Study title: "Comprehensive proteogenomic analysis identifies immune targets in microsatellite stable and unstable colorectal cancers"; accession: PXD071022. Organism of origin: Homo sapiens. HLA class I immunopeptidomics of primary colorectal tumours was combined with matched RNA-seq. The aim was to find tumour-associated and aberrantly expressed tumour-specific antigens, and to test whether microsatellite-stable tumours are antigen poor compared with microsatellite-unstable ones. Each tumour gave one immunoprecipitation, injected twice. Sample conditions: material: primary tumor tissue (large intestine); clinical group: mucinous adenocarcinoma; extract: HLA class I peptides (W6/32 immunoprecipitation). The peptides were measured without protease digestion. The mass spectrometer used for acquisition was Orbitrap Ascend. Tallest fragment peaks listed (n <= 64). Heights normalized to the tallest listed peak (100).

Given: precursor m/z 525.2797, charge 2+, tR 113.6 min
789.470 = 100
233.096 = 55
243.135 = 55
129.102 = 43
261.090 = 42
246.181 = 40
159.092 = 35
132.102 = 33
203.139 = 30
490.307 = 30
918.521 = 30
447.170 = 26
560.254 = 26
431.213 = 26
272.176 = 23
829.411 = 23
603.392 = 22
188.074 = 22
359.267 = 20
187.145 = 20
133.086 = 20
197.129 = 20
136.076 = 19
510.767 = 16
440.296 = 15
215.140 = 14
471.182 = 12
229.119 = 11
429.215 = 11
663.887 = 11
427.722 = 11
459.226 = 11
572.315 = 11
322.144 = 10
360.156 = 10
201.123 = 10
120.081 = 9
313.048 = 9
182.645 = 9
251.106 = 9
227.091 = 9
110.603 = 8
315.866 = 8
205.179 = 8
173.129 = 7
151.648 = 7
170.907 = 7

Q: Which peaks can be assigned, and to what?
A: 246.18 (y2 +KV), 359.27 (y3 +I), 490.31 (y4 +M), 603.39 (y5 +I), 789.47 (y6 +W), 918.52 (y7 +E), 261.09 (b2 +ME), 447.17 (b3 +W), 560.25 (b4 +I), 233.10 (a2), 429.22 (internal EWI), 431.21 (internal WIM), 159.09 (imm W)

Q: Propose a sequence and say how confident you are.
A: MEWIMIKV
Assignment confidence: high, 99%

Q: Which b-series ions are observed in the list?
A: b2, b3 and b4.

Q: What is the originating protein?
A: Ubiquinol-cytochrome c reductase complex assembly factor 5 (UQCC5, Q8WVI0), residues 36 to 43.

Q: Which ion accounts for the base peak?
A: You are looking at y6 at m/z 789.470, which corresponds to the last 6 residues (WIMIKV), charge 1+.